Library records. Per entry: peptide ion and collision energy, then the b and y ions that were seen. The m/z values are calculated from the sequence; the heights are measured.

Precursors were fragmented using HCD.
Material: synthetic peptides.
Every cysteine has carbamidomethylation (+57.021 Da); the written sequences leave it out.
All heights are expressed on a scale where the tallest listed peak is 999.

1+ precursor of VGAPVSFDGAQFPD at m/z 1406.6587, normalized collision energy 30
231.098, int 978 = y2
325.187, int 855 = b4
378.166, int 658 = y3
424.255, int 611 = b5
511.287, int 358 = b6
577.262, int 391 = y5
658.356, int 382 = b7
773.383, int 541 = b8
901.441, int 896 = b10
1029.500, int 999 = b11
1176.568, int 741 = b12
1179.532, int 420 = y11

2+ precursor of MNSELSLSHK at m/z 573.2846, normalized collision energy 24
147.113, int 81 = y1
246.091, int 605 = b2
284.172, int 76 = y2
333.123, int 136 = b3
342.706, int 7 = y6++
371.204, int 176 = y3
407.227, int 7 = y7++
450.743, int 228 = y8++
462.165, int 122 = b4
484.288, int 78 = y4
500.232, int 9 = b9++
507.764, int 448 = y9++
571.320, int 456 = y5
575.249, int 52 = b5
662.281, int 16 = b6
684.404, int 409 = y6
775.365, int 10 = b7
813.446, int 241 = y7
862.398, int 12 = b8
900.479, int 999 = y8
999.456, int 40 = b9
1014.521, int 349 = y9

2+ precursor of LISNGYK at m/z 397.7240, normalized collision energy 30
147.113, int 157 = y1
227.175, int 113 = b2
310.176, int 110 = y2
367.198, int 145 = y3
481.241, int 72 = y4
568.273, int 999 = y5
681.357, int 349 = y6

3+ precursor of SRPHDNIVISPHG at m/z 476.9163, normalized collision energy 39
213.098, int 709 = y2
239.630, int 216 = b4++
244.140, int 161 = b2
297.143, int 666 = b5++
310.151, int 683 = y3
354.165, int 999 = b6++
397.183, int 165 = y4
410.707, int 373 = b7++
460.241, int 136 = b8++
478.252, int 192 = b4
510.267, int 144 = y5
516.783, int 35 = b9++
593.279, int 277 = b5
609.336, int 141 = y6
707.322, int 419 = b6
820.406, int 99 = b7
919.474, int 71 = b8

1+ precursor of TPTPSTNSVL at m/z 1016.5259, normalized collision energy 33
199.108, int 701 = b2
300.155, int 256 = b3
717.378, int 999 = y7
786.363, int 239 = b8
915.478, int 266 = y9

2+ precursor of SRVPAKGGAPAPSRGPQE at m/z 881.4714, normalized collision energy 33
244.140, int 593 = b2
343.209, int 391 = b3
373.172, int 136 = y3
430.193, int 209 = y4
639.394, int 126 = b6
666.878, int 999 = b14++
695.389, int 198 = b15++
710.371, int 685 = y15++
743.916, int 108 = b16++
759.905, int 139 = y16++
770.379, int 138 = y7
807.945, int 395 = b17++
824.474, int 275 = b9
938.469, int 501 = y9
992.564, int 503 = b11
1066.528, int 148 = y11
1123.549, int 435 = y12
1251.644, int 121 = y13
1419.734, int 538 = y15
1518.802, int 253 = y16

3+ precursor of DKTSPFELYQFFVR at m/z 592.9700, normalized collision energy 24
175.119, int 159 = y1
211.132, int 7 = y3++
244.129, int 62 = b2
265.134, int 40 = b5++
274.187, int 136 = y2
284.666, int 60 = y4++
338.669, int 34 = b6++
345.177, int 28 = b3
348.695, int 70 = y5++
403.190, int 200 = b7++
421.256, int 343 = y3
430.227, int 194 = y6++
432.209, int 111 = b4
459.732, int 155 = b8++
486.769, int 68 = y7++
529.262, int 99 = b5
541.264, int 65 = b9++
551.290, int 12 = y8++
568.324, int 892 = y4
605.293, int 48 = b10++
624.824, int 5 = y9++
673.351, int 77 = y10++
676.330, int 171 = b6
678.827, int 31 = b11++
696.383, int 999 = y5
716.867, int 5 = y11++
752.361, int 9 = b12++
801.896, int 4 = b13++
805.373, int 714 = b7
831.438, int 11 = y13++
859.446, int 677 = y6
918.457, int 605 = b8
972.530, int 179 = y7
1081.520, int 99 = b9
1101.573, int 65 = y8
1209.579, int 43 = b10
1356.647, int 7 = b11
1503.715, int 4 = b12

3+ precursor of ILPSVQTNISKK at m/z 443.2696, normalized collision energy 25
147.113, int 17 = y1
227.175, int 107 = b2
362.240, int 18 = y3
459.274, int 20 = y8++
475.324, int 5 = y4
502.790, int 36 = y9++
551.317, int 999 = y10++
589.367, int 16 = y5
607.859, int 46 = y11++
690.414, int 20 = y6
818.473, int 38 = y7
917.541, int 31 = y8
1004.573, int 31 = y9

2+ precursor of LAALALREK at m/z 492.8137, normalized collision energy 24
147.113, int 65 = y1
185.128, int 602 = b2
256.166, int 631 = b3
276.155, int 40 = y2
365.235, int 81 = y6++
369.250, int 139 = b4
400.753, int 999 = y7++
432.257, int 111 = y3
436.272, int 566 = y8++
440.287, int 95 = b5
545.341, int 316 = y4
553.371, int 19 = b6
616.378, int 823 = y5
709.472, int 67 = b7
729.462, int 487 = y6
800.499, int 828 = y7
838.515, int 100 = b8
871.536, int 173 = y8

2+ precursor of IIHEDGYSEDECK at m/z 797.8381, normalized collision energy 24
307.143, int 133 = y2
364.234, int 202 = b3
493.277, int 109 = b4
608.304, int 68 = b5
684.754, int 999 = y11++
741.296, int 116 = y12++
767.288, int 79 = y6
987.372, int 149 = y8
1102.399, int 102 = y9
1231.442, int 193 = y10
1288.533, int 66 = b11
1368.501, int 88 = y11

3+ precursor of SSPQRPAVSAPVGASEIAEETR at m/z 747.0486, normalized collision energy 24
175.071, int 41 = b2
175.119, int 44 = y1
276.167, int 79 = y2
405.209, int 87 = y3
412.225, int 84 = b8++
491.259, int 209 = b10++
534.252, int 172 = y4
539.786, int 292 = b11++
556.284, int 52 = b5
589.320, int 129 = b12++
605.289, int 442 = y5
617.831, int 144 = b13++
629.817, int 999 = y12++
653.337, int 240 = b6
653.349, int 240 = b14++
665.336, int 165 = y13++
718.373, int 337 = y6
761.386, int 142 = b16++
817.928, int 67 = b17++
823.442, int 102 = b8
847.416, int 236 = y7
853.447, int 73 = b18++
910.474, int 107 = b9
934.448, int 436 = y8
981.511, int 843 = b10
1005.485, int 158 = y9
1033.037, int 133 = y20++
1062.506, int 556 = y10
1161.575, int 110 = y11
1177.632, int 64 = b12
1258.627, int 250 = y12

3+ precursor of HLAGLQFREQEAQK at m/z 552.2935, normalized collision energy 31
147.113, int 181 = y1
251.150, int 586 = b2
275.171, int 51 = y2
310.679, int 6 = b6++
322.187, int 46 = b3
346.208, int 92 = y3
379.209, int 22 = b4
475.251, int 24 = y4
492.293, int 47 = b5
526.785, int 23 = b9++
582.294, int 23 = y9++
590.815, int 101 = b10++
603.310, int 8 = y5
620.352, int 22 = b6
638.836, int 19 = y10++
655.336, int 279 = b11++
667.347, int 128 = y11++
690.855, int 244 = b12++
702.865, int 999 = y12++
732.352, int 24 = y6
754.884, int 101 = b13++
759.407, int 482 = y13++
1035.522, int 22 = y8
1380.702, int 7 = b12

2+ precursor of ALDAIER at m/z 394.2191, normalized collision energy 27
175.119, int 77 = y1
185.128, int 171 = b2
300.155, int 78 = b3
304.162, int 45 = y2
358.701, int 10 = y6++
371.193, int 10 = b4
417.246, int 89 = y3
488.283, int 248 = y4
603.310, int 999 = y5
716.394, int 40 = y6